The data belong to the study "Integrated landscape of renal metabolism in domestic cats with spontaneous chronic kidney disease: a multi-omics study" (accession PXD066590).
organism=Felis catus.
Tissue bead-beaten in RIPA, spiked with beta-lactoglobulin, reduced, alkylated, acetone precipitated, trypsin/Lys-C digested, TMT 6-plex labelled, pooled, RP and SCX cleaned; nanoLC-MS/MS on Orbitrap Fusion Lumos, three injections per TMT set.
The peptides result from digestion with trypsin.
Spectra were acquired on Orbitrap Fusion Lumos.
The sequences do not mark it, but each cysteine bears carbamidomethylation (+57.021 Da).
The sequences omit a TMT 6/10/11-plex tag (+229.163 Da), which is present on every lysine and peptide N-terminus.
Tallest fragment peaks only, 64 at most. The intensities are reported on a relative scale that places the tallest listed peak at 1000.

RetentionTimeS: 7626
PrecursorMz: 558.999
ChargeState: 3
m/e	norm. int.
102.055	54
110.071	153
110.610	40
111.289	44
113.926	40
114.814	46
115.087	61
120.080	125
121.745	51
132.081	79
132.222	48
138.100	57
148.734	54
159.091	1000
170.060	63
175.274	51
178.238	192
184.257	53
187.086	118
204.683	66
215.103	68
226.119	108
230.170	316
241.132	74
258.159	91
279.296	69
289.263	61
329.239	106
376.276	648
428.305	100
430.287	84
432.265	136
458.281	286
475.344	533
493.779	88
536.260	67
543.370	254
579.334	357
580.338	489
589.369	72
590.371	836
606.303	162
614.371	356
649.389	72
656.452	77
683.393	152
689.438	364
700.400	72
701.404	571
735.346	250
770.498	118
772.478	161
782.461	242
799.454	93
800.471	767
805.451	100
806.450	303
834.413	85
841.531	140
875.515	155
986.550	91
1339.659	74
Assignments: {"376.276": "y1 +K", "475.344": "y2 +V", "590.371": "y3 +D", "689.438": "y4 +V", "875.515": "y5 +W", "329.239": "b1 +V", "428.305": "b2 +V", "614.371": "b4 +AD", "701.404": "b5 +S", "800.471": "b6 +V", "986.550": "b7 +W", "683.393": "b5-H2O", "782.461": "b6-H2O", "772.478": "a6", "215.103": "int. VD", "159.091": "imm. W", "230.170": "tag ion"}
Proposed peptides: {"VVADSVWVDVK": "99%"}
Molecular formula: C72[13C]8H129N15[15N]2O21; Theoretical neutral mass: 1673.9758 Da; Explained intensity: 56%; Measured neutral mass: 1673.975 Da; Specificity: one end was not made by the enzyme; Stretches of unproven order: A3-D4